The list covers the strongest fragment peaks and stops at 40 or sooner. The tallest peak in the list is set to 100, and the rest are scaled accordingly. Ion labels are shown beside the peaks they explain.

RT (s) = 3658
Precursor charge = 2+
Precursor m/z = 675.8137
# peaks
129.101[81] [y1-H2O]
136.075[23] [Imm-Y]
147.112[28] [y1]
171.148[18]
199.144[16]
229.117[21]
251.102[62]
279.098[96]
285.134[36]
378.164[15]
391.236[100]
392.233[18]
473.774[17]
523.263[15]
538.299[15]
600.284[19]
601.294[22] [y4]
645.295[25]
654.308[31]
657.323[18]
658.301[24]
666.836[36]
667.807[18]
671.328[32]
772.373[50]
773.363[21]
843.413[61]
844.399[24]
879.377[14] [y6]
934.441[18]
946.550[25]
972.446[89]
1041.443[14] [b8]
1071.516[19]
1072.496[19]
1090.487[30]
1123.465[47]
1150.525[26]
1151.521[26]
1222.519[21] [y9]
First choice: KVDEYDQYYK
Estimated probability: 90%
Close rivals: nothing close
Mods: none | Molecular formula: C62H87N13O21 | Monoisotopic mass: 1349.6139 Da | Matched intensity: 16% | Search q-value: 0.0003 | Measured neutral mass: 1349.613 Da | Residues whose order the peaks leave open: V2-E4, Y5-D6, Q7-Y8

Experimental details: Conditions of this sample: organism: Saccharomyces cerevisiae. Digest: trypsin. These are HCD spectra.